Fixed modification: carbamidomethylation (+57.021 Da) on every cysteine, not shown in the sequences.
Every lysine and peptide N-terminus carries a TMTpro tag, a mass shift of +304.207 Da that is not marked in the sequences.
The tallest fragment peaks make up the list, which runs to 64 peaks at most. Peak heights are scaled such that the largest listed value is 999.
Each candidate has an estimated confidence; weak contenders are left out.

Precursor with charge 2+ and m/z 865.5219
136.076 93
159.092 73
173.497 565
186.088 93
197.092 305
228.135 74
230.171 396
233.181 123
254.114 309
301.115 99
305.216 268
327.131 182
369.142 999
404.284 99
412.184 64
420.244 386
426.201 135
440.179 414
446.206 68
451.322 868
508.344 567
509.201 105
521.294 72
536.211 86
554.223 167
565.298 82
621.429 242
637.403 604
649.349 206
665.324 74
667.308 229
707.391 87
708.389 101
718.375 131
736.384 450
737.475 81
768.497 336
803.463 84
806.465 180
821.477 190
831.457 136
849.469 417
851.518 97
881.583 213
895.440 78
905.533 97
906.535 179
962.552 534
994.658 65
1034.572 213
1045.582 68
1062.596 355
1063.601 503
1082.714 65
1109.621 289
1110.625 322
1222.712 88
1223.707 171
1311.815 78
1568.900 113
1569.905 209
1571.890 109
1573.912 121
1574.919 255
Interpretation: TNLESLFLGK, 0.95
Modifications: only the fixed ones; Molecular formula: C67[13C]14H134N14[15N]4O22; Monoisotopic mass: 1729.0271 Da; Precursor mass error: +1.2 ppm; Explained intensity: 31%; Cleavages seen: 5 of 9; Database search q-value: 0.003; Protein match: Protein phosphatase 1 regulatory subunit 7 (Ppp1r7, Q3UM45); Residues: 209-218; Observed mass: 1729.029 Da; Peptide ends: one end was not made by the enzyme
Peak annotations:
305.22  cleaved tag
451.32  y1
508.34  y2
621.43  y3
768.50  y4
821.48  a5
831.46  b5-H2O
849.47  b5
881.58  y5
962.55  b6
1109.62  b7
1110.63  b7+i
1222.71  b8

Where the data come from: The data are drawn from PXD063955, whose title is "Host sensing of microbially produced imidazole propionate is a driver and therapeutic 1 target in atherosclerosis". This one is from Mus musculus. The enzyme used for digestion was trypsin. Recorded with HCD fragmentation (instrument: Orbitrap Fusion).